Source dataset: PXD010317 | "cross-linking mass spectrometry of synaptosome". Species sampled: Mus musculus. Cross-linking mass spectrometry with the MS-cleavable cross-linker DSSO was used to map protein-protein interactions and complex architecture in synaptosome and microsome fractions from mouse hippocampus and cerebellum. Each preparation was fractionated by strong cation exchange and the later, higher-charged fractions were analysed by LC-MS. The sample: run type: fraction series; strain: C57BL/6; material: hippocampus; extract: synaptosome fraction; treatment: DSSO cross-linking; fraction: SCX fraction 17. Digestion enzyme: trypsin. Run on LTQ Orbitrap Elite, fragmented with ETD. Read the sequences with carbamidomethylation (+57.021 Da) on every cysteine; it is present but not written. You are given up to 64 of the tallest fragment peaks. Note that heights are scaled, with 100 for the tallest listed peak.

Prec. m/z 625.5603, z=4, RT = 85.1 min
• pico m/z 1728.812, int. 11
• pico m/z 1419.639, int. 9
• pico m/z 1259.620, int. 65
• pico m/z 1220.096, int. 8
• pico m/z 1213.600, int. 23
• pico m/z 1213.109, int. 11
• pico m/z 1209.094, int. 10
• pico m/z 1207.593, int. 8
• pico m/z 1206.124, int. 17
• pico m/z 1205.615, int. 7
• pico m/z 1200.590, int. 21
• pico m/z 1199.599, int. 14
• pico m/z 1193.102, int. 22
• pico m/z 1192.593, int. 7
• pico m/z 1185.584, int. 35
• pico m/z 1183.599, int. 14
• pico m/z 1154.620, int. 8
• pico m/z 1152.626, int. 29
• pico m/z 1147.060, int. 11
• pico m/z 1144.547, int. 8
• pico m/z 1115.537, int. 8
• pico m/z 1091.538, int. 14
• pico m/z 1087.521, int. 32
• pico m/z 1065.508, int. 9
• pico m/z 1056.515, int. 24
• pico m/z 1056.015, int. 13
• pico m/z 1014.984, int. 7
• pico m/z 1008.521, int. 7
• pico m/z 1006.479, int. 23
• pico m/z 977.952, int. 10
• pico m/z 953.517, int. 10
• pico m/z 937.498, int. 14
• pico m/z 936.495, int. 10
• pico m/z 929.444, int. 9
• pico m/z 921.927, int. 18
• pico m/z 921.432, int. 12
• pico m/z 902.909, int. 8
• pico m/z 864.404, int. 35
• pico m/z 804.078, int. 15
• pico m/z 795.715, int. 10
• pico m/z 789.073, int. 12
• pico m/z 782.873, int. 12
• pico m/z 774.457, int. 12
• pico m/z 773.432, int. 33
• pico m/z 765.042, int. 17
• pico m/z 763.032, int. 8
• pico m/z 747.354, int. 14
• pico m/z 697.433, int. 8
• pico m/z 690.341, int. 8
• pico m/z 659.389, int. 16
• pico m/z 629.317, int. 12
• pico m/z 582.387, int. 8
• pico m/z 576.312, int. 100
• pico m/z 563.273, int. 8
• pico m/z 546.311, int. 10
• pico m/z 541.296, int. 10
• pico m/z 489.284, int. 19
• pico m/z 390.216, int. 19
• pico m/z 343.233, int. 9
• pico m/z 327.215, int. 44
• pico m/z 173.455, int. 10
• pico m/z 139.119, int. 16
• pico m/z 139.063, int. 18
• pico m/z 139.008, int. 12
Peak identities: {"327.215": "z_3", "343.233": "y_3", "390.216": "c_3", "489.284": "c_4", "541.296": "z_9^2", "546.311": "c_5", "582.387": "z_5", "659.389": "c_6", "697.433": "z_6+H", "747.354": "z_12^2", "773.432": "c_7", "782.873": "z_13^2", "864.404": "z_14^2", "902.909": "c_15^2", "921.432": "z_15^2", "921.927": "z_15^2 isotope", "936.495": "c_8", "953.517": "z_8", "1006.479": "z_17^2", "1056.015": "z_18^2", "1056.515": "z_18^2 isotope", "1087.521": "c_18^2", "1185.584": "c_20^2", "1259.620": "c_11", "1419.639": "c_12", "1728.812": "z_14+H"}
Matches:
1. VICVGLNYADHCQEQNVRVPK - confident, 99%
Mods: only the fixed ones; Calculated monoisotopic mass: 2498.2158 Da; Mass error: -1.5 ppm; Share of listed intensity explained: 48%; Bond coverage: 14 of 20; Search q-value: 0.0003; Protein's organism: Mus musculus; Stretches of unproven order: V1-C3, D10-H11, E14-Q15, V17-R18, V19-P20